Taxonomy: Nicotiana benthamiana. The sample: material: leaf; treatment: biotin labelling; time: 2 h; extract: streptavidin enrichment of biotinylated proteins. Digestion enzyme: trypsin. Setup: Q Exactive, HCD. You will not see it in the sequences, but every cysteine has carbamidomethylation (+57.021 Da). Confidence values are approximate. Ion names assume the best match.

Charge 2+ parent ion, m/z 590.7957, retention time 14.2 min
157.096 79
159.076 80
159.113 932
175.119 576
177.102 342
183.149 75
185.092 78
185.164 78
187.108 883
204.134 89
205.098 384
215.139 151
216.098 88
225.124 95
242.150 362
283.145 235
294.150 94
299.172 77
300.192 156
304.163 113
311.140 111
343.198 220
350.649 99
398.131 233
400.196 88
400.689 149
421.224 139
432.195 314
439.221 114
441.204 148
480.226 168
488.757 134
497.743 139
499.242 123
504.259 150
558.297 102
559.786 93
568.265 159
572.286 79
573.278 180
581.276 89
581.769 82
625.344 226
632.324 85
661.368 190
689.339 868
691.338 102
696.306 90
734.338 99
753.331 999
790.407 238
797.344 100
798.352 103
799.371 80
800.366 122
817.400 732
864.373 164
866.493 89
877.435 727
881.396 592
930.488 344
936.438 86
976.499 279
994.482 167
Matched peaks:
175.119  y1 +R
421.224  y3 +M[Oxidation]V
568.265  y4 +M[Oxidation]
753.331  y6 +GQ
881.396  y7 +Q
441.204  y7^2
994.482  y8 +I
497.743  y8^2
187.108  b2 +SV
300.192  b3 +I
504.259  y4-CH4SO
689.339  y6-CH4SO
817.400  y7-CH4SO
864.373  y7-NH3
930.488  y8-CH4SO
159.113  a2
299.172  internal-IQG
Best candidate: SVIQGQM[Oxidation]M[Oxidation]VR - 99%
Modifications: oxidation on M7 and oxidation on M8; Precursor mass error: +2.4 ppm; Intensity explained: 50%; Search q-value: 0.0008; Observed mass: 1179.577 Da